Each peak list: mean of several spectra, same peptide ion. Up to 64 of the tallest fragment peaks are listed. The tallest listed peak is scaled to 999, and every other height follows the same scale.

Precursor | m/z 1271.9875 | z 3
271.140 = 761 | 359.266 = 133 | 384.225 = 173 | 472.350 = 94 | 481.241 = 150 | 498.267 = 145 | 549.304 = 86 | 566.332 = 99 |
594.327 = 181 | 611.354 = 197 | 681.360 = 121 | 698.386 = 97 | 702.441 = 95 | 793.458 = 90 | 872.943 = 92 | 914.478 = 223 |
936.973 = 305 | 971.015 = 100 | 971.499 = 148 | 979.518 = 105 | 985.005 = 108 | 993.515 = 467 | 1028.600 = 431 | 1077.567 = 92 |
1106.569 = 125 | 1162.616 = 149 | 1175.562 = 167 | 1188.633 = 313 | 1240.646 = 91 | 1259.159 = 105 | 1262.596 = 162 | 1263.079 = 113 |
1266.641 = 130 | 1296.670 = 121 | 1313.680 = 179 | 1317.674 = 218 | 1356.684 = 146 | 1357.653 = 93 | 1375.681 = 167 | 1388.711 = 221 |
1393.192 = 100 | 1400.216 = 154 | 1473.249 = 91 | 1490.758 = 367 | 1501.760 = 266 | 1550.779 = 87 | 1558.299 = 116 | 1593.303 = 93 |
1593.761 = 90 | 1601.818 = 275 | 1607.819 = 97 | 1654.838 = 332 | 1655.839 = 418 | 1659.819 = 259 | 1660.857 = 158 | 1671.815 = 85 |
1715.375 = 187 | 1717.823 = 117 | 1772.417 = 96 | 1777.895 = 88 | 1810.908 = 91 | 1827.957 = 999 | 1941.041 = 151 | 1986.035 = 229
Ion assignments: y12 1375.68, y15 1660.86, y25²⁺ 1356.68, y26²⁺ 1400.22, y33²⁺ 1772.42, b3 271.14, b4 384.23, b5 498.27, b6 611.35, b7 698.39, b15 1550.78, b21²⁺ 1077.57, y12-H2O 1357.65, y30-H2O²⁺ 1593.30, b5-NH3 481.24, b6-NH3 594.33, b7-NH3 681.36, b8-H2O 793.46
Assignment: GNVINLSLGFSHPVDHQLPAGITAEC[Carbamidomethyl]PTQ[Deamidated]TEIVLKG, tentative; alternatively GNVIN[Deamidated]LSLGFSHPVDHQLPAGITAEC[Carbamidomethyl]PTQTEIVLKG, doubtful
The site of the modification is ambiguous.
From protein: Large ribosomal subunit protein uL6 (rplF, P0AG55)
Protein positions: 100-135

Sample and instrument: Material from Escherichia coli was analysed. Dissociation method: HCD.